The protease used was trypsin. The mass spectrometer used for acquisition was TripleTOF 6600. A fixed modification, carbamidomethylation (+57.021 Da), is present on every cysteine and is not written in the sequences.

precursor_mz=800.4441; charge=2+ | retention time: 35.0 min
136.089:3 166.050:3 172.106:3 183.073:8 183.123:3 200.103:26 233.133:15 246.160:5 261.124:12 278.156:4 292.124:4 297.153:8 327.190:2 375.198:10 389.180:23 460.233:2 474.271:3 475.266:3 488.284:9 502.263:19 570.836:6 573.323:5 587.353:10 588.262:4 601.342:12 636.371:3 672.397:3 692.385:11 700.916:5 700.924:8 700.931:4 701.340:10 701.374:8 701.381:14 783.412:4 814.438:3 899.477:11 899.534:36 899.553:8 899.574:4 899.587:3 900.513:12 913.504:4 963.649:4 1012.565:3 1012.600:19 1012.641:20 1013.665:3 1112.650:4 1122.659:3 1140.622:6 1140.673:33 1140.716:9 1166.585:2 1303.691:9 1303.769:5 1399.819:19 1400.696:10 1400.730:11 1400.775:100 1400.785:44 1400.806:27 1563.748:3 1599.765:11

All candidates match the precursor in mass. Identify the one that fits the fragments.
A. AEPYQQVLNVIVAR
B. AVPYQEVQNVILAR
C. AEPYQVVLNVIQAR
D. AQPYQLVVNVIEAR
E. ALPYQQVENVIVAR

Option D. How many b and y ions match? 2 for A, 1 for B, 3 for C, 19 for D and 4 for E.

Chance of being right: 0.99
Fragment annotation: [(1400.785, "y12"), (899.534, "y8"), (1140.673, "y10"), (200.103, "b2"), (389.180, "QPY internal"), (502.263, "PYQL internal"), (1012.600, "y9"), (233.133, "PY-CO internal"), (701.381, "y6"), (261.124, "PY internal"), (601.342, "PYQLV internal"), (692.385, "y12-NH3++"), (899.477, "b8"), (375.198, "y3"), (587.353, "y5"), (488.284, "y4"), (183.073, "b2-NH3"), (297.153, "b3"), (701.374, "b6"), (570.836, "y10++"), (700.916, "y12++"), (246.160, "y2"), (1303.769, "y11"), (1112.650, "b10"), (588.262, "b5"), (783.412, "b7-NH3"), (172.106, "a2"), (1122.659, "y10-H2O"), (460.233, "b4")]